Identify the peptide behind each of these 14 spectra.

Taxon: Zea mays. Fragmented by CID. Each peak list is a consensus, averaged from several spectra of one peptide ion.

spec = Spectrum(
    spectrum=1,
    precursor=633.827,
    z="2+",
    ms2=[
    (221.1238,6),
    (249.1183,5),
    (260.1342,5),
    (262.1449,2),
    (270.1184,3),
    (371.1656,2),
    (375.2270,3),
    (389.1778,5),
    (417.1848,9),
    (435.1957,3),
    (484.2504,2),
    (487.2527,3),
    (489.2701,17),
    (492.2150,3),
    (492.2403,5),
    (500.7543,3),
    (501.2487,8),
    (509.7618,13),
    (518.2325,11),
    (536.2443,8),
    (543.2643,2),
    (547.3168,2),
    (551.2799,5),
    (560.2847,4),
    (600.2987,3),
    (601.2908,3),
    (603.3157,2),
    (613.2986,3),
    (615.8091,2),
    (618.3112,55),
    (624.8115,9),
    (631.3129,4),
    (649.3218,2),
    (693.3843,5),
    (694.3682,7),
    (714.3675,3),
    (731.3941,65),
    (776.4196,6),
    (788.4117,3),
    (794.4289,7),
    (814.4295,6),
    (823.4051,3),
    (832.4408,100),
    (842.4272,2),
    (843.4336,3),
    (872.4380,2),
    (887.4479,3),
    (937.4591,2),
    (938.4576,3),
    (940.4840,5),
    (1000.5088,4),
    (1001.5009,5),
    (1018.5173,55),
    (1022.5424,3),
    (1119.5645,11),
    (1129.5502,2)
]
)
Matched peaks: 262.1449: y(2) +SR, 375.2270: y(3) +L, 489.2701: y(4) +N, 618.3112: y(5) +E, 731.3941: y(6) +I, 832.4408: y(7) +T, 1018.5173: y(8) +W, 509.7618: y(8)^2+, 1119.5645: y(9) +T, 560.2847: y(9)^2+, 249.1183: b(2) +FT, 435.1957: b(3) +W, 536.2443: b(4) +T, 649.3218: b(5) +I, 600.2987: y(5)-18, 601.2908: y(5)-17, 714.3675: y(6)-17, 814.4295: y(7)-18, 1000.5088: y(8)-18, 500.7543: y(8)-18^2+, 501.2487: y(8)-17^2+, 551.2799: y(9)-18^2+, 417.1848: b(3)-18, 518.2325: b(4)-18, 631.3129: b(5)-18, 221.1238: a(2), 624.8115: precursor-18^2+, 371.1656: int. TWT-18, 389.1778: int. TWT, 1001.5009: y(8)-18 M+1
Rank 1: FTWTIENLSR
Conf.: secure, 99%
Modified residues: none
Chemical formula: C58H87N15O17
Theoretical neutral mass: 1265.6404 Da

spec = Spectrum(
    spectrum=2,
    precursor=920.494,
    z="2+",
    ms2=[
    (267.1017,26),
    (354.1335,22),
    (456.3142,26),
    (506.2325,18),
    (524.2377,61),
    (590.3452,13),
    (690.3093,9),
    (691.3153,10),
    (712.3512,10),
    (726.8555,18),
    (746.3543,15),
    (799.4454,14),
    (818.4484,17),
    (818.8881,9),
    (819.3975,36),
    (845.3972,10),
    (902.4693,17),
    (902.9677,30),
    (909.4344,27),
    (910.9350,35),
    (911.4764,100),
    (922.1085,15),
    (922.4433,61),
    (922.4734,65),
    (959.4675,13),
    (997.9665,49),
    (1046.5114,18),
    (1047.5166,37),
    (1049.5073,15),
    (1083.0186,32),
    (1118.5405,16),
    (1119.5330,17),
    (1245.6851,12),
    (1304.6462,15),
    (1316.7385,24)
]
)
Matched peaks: 590.3452: y(6), 818.4484: y(8) +DL, 1245.6851: y(12), 1316.7385: y(13) +A, 267.1017: b(2) +EH, 354.1335: b(3) +S, 524.2377: b(5) +AV, 909.4344: b(9), 506.2325: b(5)-18, 1119.5330: b(11)-18, 1304.6462: b(13)-17, 746.3543: b(15)-18^2+, 911.4764: precursor-18^2+
Rank 1: EHSAVASQVIDLATSLAK
Conf.: probable, 90%
Modified residues: none
Chemical formula: C79H134N22O28
Theoretical neutral mass: 1838.9738 Da

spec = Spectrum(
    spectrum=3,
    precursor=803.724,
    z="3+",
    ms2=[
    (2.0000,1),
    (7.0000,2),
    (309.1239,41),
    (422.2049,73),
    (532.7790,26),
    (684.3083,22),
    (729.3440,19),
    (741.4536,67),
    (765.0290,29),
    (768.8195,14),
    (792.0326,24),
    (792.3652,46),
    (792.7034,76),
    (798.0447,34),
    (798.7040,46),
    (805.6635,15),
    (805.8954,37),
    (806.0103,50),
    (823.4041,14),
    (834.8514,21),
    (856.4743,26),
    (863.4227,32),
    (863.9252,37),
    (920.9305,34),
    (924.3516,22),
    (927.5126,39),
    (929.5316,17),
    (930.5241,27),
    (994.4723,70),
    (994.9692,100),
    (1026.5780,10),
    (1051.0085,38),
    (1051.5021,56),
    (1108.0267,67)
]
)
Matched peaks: 741.4536: y(6), 856.4743: y(7) +D, 927.5126: y(8) +A, 532.7790: y(9)^2+ +H, 805.8954: y(15)^2+, 863.4227: y(16)^2+ +D, 920.9305: y(17)^2+ +D, 994.4723: y(18)^2+ +F, 1051.0085: y(19)^2+ +I, 1108.0267: y(20)^2+ +N, 309.1239: b(3) +GHN, 422.2049: b(4) +I, 684.3083: b(6) +FD, 834.8514: b(16)^2+, 768.8195: b(15)-17^2+, 994.9692: b(19)-18^2+, 798.0447: precursor-17^3+, 863.9252: y(16)^2+ M+1, 1051.5021: y(19)^2+ M+1
Rank 1: GHNIFDDGGFGEVHADPIKVER
Conf.: probable, 90%
Modified residues: none
Chemical formula: C106H157N31O34
Theoretical neutral mass: 2408.1509 Da

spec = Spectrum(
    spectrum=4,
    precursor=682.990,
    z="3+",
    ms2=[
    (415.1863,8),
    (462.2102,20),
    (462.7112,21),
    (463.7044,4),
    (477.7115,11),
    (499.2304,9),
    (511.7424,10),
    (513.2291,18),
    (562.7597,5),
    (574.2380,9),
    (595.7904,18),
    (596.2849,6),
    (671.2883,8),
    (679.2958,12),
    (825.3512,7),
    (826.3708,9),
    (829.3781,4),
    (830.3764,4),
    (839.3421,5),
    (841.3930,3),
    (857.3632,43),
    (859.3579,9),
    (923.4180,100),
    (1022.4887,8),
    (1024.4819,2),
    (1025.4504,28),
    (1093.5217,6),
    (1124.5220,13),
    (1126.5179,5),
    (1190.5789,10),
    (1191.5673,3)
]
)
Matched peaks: 679.2958: y(6), 826.3708: y(7) +F, 923.4180: y(8) +P, 462.2102: y(8)^2+, 1022.4887: y(9) +V, 511.7424: y(9)^2+, 1093.5217: y(10) +A, 1190.5789: y(11) +P, 595.7904: y(11)^2+, 574.2380: b(5), 671.2883: b(6) +P, 857.3632: b(7) +W, 477.7115: b(8)^2+ +P, 1025.4504: b(9) +A, 513.2291: b(9)^2+, 1124.5220: b(10) +V, 562.7597: b(10)^2+, 839.3421: b(7)-18, 829.3781: a(7), 462.7112: y(8)^2+ M+1, 596.2849: y(11)^2+ M+1, 830.3764: a(7) M+1, 1191.5673: y(11) M+1
Rank 1: FHGTMPWPAVPFGDLSC(cam)K
Conf.: probable, 90%
Modified residues: carbamidomethylation on C17
Chemical formula: C95H135N23O24S2
Theoretical neutral mass: 2045.9492 Da

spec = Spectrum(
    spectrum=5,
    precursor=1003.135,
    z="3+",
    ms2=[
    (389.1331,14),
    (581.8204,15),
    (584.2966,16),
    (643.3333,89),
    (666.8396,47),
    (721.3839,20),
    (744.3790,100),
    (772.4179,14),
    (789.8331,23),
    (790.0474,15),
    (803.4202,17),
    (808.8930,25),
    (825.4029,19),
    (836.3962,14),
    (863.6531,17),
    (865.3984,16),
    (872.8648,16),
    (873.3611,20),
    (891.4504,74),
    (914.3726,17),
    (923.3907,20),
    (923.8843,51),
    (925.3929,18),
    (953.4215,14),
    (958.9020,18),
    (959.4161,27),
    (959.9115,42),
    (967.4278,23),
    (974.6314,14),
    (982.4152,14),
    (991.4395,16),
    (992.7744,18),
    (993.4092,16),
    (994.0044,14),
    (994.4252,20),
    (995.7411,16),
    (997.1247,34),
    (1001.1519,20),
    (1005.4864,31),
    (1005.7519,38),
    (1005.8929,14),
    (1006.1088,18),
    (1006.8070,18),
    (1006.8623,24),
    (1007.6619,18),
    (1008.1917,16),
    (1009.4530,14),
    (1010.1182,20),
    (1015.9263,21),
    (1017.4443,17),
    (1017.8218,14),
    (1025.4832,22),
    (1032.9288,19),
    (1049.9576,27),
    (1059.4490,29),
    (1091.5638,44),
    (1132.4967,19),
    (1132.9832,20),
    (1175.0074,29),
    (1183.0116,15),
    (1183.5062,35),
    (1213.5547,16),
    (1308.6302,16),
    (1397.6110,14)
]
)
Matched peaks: 643.3333: y(5), 744.3790: y(6) +T, 891.4504: y(7) +F, 1091.5638: y(9) +SI, 389.1331: b(4), 872.8648: b(16)^2+, 923.3907: b(17)^2+ +T, 958.9020: b(18)^2+ +A, 1132.4967: b(21)^2+ +SIF, 1183.0116: b(22)^2+ +T, 914.3726: b(17)-18^2+, 993.4092: b(19)-18^2+, 1049.9576: b(20)-18^2+, 997.1247: precursor-18^3+, 873.3611: b(16)^2+ M+1, 959.4161: b(18)^2+ M+1, 959.9115: b(18)^2+ M+2, 1132.9832: b(21)^2+ M+1, 1183.5062: b(22)^2+ M+1
Rank 1: GDESLSAEAHNYELNNTASIFTPEELR
Conf.: probable, 90%
Modified residues: none
Chemical formula: C128H195N35O49
Theoretical neutral mass: 3006.3843 Da

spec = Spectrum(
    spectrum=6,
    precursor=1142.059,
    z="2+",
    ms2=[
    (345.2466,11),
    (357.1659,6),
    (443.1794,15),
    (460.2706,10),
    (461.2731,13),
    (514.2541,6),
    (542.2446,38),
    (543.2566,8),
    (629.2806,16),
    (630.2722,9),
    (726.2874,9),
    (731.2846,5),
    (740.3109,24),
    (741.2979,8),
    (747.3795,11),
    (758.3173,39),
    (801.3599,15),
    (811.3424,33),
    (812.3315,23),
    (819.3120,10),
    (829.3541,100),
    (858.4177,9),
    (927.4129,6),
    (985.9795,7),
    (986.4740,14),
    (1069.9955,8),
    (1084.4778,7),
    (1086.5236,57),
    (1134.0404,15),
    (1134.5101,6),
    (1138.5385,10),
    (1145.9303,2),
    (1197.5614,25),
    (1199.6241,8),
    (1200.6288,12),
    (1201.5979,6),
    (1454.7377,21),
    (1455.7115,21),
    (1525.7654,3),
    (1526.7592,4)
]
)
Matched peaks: 345.2466: y(3) +VVK, 460.2706: y(4) +D, 747.3795: y(7) +ESA, 1086.5236: y(10) +PNQ, 1199.6241: y(11) +L, 1454.7377: y(14) +PSA, 1525.7654: y(15) +A, 443.1794: b(4), 542.2446: b(5) +V, 629.2806: b(6) +S, 758.3173: b(7) +E, 829.3541: b(8) +A, 1084.4778: b(11) +PSA, 1197.5614: b(12) +L, 858.4177: y(8)-17, 740.3109: b(7)-18, 741.2979: b(7)-17, 811.3424: b(8)-18, 812.3315: b(8)-17, 514.2541: a(5), 801.3599: a(8), 357.1659: int. QEV, 543.2566: b(5) M+1, 1200.6288: y(11) M+1, 1526.7592: y(15) M+1
Rank 1: GQQEVSEAPSALPNQESADVVK
Conf.: probable, 90%
Modified residues: none
Chemical formula: C95H155N27O38
Theoretical neutral mass: 2282.1026 Da

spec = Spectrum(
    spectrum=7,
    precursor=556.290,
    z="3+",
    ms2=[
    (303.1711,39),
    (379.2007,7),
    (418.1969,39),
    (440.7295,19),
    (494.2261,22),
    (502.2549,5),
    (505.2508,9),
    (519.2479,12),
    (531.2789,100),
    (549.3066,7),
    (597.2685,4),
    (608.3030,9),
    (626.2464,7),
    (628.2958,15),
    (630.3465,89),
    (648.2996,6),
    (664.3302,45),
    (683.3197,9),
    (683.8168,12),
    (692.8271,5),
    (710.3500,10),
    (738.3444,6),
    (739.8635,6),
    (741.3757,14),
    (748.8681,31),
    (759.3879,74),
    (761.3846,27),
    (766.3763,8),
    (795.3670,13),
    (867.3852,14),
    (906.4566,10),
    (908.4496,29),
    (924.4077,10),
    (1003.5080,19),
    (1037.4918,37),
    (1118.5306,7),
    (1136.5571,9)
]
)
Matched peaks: 303.1711: y(2) +QR, 418.1969: y(3) +D, 531.2789: y(4) +L, 630.3465: y(5) +V, 759.3879: y(6) +E, 906.4566: y(7) +F, 1003.5080: y(8) +P, 502.2549: y(8)^2+, 1118.5306: y(9) +D, 628.2958: y(10)^2+ +H, 748.8681: y(12)^2+ +LQ, 549.3066: b(5), 664.3302: b(6) +D, 761.3846: b(7) +P, 908.4496: b(8) +F, 1037.4918: b(9) +E, 519.2479: b(9)^2+, 1136.5571: b(10) +V, 741.3757: y(6)-18, 683.3197: y(11)-18^2+, 683.8168: y(11)-17^2+, 739.8635: y(12)-18^2+, 738.3444: b(13)-17^2+, 379.2007: int. LQH, 494.2261: int. LQHD
Rank 1: GILQHDPFEVLDQR
Conf.: secure, 99%
Modified residues: none
Chemical formula: C74H115N21O23
Theoretical neutral mass: 1665.8475 Da

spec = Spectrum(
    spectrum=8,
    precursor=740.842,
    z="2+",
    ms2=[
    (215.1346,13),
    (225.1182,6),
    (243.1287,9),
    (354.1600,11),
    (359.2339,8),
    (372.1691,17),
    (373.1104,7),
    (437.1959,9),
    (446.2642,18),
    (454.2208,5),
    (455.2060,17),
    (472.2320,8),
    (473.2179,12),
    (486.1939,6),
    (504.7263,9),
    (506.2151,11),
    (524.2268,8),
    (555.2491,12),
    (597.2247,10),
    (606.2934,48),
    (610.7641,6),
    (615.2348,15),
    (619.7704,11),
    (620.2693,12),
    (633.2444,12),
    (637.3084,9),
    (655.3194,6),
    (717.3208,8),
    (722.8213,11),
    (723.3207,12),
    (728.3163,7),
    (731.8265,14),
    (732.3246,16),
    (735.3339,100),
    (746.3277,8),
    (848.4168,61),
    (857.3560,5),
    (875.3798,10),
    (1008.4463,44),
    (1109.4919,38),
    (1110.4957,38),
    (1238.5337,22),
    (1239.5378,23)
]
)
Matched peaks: 359.2339: y(3) +ALR, 446.2642: y(4) +S, 606.2934: y(5) +C(cam), 735.3339: y(6) +E, 848.4168: y(7) +I, 1008.4463: y(8) +C(cam), 504.7263: y(8)^2+, 1109.4919: y(9) +T, 555.2491: y(9)^2+, 1238.5337: y(10) +E, 619.7704: y(10)^2+, 243.1287: b(2) +EI, 372.1691: b(3) +E, 473.2179: b(4) +T, 633.2444: b(5) +C(cam), 746.3277: b(6) +I, 717.3208: y(6)-18, 610.7641: y(10)-18^2+, 225.1182: b(2)-18, 354.1600: b(3)-18, 455.2060: b(4)-18, 615.2348: b(5)-18, 728.3163: b(6)-18, 857.3560: b(7)-18, 215.1346: a(2), 731.8265: precursor-18^2+, 732.3246: precursor-17^2+, 620.2693: y(10)^2+ M+1, 1110.4957: y(9) M+1, 1239.5378: y(10) M+1
Rank 1: EIETC(cam)IEC(cam)SALR
Conf.: secure, 99%
Modified residues: carbamidomethylation on C5 and carbamidomethylation on C8
Chemical formula: C59H101N17O23S2
Theoretical neutral mass: 1479.6698 Da

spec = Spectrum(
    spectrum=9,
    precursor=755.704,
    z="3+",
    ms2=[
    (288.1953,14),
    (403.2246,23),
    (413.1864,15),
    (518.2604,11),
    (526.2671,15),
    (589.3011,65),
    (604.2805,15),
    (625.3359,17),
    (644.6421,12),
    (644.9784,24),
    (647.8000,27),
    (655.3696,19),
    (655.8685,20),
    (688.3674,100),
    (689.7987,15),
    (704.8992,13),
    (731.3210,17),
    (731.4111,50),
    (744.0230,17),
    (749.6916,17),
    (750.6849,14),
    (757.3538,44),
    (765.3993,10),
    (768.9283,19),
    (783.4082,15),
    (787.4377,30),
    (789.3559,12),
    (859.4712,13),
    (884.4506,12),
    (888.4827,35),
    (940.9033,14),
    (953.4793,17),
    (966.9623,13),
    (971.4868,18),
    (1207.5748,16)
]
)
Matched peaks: 288.1953: y(2) +LR, 403.2246: y(3) +D, 589.3011: y(4) +W, 688.3674: y(5) +V, 787.4377: y(6) +V, 888.4827: y(7) +T, 518.2604: y(8)^2+ +M(ox), 1207.5748: y(10) +N(deam)G, 604.2805: y(10)^2+, 647.8000: y(11)^2+ +S, 413.1864: b(3) +FQH, 526.2671: b(4) +I, 625.3359: b(5) +V, 783.4082: b(7) +AS, 884.4506: b(8) +T, 971.4868: b(9) +S, 789.3559: b(15)^2+, 765.3993: b(7)-18, 953.4793: b(9)-18, 749.6916: precursor-18^3+
Rank 1: FQHIVASTSSN(deam)GM(ox)TVVWDLR
Conf.: secure, 99%
Modified residues: deamidation on N11 and oxidation on M13
Chemical formula: C99H153N27O32S
Theoretical neutral mass: 2264.0896 Da

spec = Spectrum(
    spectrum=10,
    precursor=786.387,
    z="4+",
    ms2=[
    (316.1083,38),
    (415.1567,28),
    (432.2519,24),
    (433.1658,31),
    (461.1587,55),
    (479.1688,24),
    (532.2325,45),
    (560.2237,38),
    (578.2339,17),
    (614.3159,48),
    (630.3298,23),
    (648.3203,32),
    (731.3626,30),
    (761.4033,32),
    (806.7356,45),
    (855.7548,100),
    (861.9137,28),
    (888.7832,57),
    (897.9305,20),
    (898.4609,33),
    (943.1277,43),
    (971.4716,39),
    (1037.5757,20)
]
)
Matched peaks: 432.2519: y(4), 648.3203: y(6) +TD, 761.4033: y(7) +I, 898.4609: y(8) +H, 630.3298: y(11)^2+ +TFI, 861.9137: y(15)^2+, 806.7356: y(22)^3+, 855.7548: y(23)^3+ +F, 888.7832: y(24)^3+ +V, 943.1277: y(25)^3+ +Y, 316.1083: b(3) +EGE, 479.1688: b(4) +Y, 578.2339: b(5) +V, 461.1587: b(4)-18, 560.2237: b(5)-18
Rank 1: EGEYVFGVAHIFASFNDTFIHITDLSGR
Conf.: probable, 90%
Modified residues: none
Chemical formula: C145H208N36O43
Theoretical neutral mass: 3141.5196 Da

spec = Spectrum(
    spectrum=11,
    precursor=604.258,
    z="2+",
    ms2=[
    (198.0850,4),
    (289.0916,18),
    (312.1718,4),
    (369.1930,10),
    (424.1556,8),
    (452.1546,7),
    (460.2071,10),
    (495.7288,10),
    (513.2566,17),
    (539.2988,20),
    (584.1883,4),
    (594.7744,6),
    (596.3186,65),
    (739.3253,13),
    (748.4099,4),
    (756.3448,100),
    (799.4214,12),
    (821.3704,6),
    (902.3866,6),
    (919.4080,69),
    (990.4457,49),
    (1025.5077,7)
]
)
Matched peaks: 312.1718: y(2) +HR, 369.1930: y(3) +G, 539.2988: y(5) +GL, 596.3186: y(6) +G, 756.3448: y(7) +C(cam), 919.4080: y(8) +Y, 460.2071: y(8)^2+, 990.4457: y(9) +A, 495.7288: y(9)^2+, 289.0916: b(3) +GC(cam)A, 452.1546: b(4) +Y, 739.3253: y(7)-17, 902.3866: y(8)-17, 424.1556: a(4)
Rank 1: GC(cam)AYC(cam)GGLGHR
Conf.: secure, 99%
Modified residues: carbamidomethylation on C2 and carbamidomethylation on C5
Chemical formula: C48H74N18O15S2
Theoretical neutral mass: 1206.5022 Da

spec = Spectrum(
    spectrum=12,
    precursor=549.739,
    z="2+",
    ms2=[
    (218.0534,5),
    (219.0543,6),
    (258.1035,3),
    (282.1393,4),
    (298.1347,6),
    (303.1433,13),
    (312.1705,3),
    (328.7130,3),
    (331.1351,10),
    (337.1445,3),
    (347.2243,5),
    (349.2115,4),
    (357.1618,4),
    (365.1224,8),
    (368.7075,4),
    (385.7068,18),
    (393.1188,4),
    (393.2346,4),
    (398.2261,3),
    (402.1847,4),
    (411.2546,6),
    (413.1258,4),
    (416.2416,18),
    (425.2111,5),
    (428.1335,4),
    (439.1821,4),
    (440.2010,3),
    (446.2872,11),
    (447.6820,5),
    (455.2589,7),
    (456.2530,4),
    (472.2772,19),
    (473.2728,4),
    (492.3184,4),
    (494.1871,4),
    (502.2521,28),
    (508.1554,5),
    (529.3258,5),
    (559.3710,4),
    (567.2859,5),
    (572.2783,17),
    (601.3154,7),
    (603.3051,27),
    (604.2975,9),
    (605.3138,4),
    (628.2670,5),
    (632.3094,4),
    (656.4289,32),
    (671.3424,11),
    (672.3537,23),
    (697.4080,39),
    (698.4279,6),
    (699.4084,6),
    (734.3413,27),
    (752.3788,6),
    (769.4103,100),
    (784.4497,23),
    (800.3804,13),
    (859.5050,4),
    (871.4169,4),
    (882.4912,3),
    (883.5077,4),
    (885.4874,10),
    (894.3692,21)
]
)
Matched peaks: 502.2521: y(4), 603.3051: y(5) +T, 734.3413: y(6) +M, 894.3692: y(7) +C(cam), 447.6820: y(7)^2+, 365.1224: b(3) +GFC(cam), 439.1821: y(7)-17^2+
Rank 1: GFC(cam)MTPTER
Conf.: secure, 99%
Modified residues: carbamidomethylation on C3
Chemical formula: C45H71N13O15S2
Theoretical neutral mass: 1097.4634 Da

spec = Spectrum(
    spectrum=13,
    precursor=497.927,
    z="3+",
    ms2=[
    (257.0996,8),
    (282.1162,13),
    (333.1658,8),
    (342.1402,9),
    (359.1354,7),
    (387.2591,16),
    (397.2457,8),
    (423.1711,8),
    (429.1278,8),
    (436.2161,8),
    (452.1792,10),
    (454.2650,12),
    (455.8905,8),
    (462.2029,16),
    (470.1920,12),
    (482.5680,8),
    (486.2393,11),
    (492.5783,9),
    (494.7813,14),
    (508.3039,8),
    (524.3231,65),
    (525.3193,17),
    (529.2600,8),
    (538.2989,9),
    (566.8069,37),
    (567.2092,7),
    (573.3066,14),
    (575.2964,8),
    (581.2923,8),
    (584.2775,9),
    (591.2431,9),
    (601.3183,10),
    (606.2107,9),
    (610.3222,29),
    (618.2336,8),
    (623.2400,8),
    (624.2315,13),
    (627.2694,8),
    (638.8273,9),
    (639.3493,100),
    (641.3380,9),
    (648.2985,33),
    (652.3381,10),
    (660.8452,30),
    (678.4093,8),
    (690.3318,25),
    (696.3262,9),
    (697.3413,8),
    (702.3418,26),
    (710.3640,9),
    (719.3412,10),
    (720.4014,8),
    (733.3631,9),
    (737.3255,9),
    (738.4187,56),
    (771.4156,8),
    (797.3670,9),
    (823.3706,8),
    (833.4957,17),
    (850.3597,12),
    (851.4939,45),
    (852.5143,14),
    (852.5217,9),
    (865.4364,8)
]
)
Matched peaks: 524.3231: y(4), 639.3493: y(5) +N(deam), 738.4187: y(6) +V, 851.4939: y(7) +I, 494.7813: y(8)^2+ +H, 538.2989: y(9)^2+ +S, 566.8069: y(10)^2+ +G, 610.3222: y(11)^2+ +S, 660.8452: y(12)^2+ +T, 601.3183: y(11)-18^2+, 652.3381: y(12)-17^2+, 342.1402: b(4)-18, 623.2400: b(7)-18, 624.2315: b(7)-17, 282.1162: int. GSH, 525.3193: y(4) M+1
Rank 1: GNTSGSHIVN(deam)HLVR
Conf.: secure, 99%
Modified residues: deamidation on N10
Chemical formula: C62H102N22O21
Theoretical neutral mass: 1490.7590 Da

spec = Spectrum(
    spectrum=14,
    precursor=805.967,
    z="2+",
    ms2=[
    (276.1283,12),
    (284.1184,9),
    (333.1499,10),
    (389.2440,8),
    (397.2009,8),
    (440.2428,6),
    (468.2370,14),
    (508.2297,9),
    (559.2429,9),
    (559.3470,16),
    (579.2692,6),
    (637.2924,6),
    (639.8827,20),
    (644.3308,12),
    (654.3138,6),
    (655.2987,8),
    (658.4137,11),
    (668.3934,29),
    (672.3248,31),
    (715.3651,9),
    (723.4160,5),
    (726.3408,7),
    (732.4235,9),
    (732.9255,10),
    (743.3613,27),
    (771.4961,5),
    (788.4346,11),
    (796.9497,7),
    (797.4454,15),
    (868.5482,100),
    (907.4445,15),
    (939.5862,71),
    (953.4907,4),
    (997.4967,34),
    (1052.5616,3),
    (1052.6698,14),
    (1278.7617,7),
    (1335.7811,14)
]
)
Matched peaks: 389.2440: y(3) +LTR, 559.3470: y(5) +GI, 658.4137: y(6) +V, 771.4961: y(7) +I, 868.5482: y(8) +P, 939.5862: y(9) +A, 1052.6698: y(10) +I, 1278.7617: y(12) +PE, 639.8827: y(12)^2+, 668.3934: y(13)^2+ +G, 732.4235: y(14)^2+ +Q, 276.1283: b(2) +FQ, 333.1499: b(3) +G, 559.2429: b(5) +PE, 672.3248: b(6) +I, 743.3613: b(7) +A, 953.4907: b(9) +PI, 1052.5616: b(10) +V, 723.4160: y(14)-18^2+, 654.3138: b(6)-18, 655.2987: b(6)-17, 726.3408: b(7)-17, 644.3308: a(6), 715.3651: a(7), 796.9497: precursor-18^2+, 797.4454: precursor-17^2+, 284.1184: int. GPE, 397.2009: int. GPEI, 732.9255: y(14)^2+ M+1
Rank 1: FQGPEIAPIVGILTR
Conf.: secure, 99%
Modified residues: none
Chemical formula: C75H123N19O20
Theoretical neutral mass: 1609.9192 Da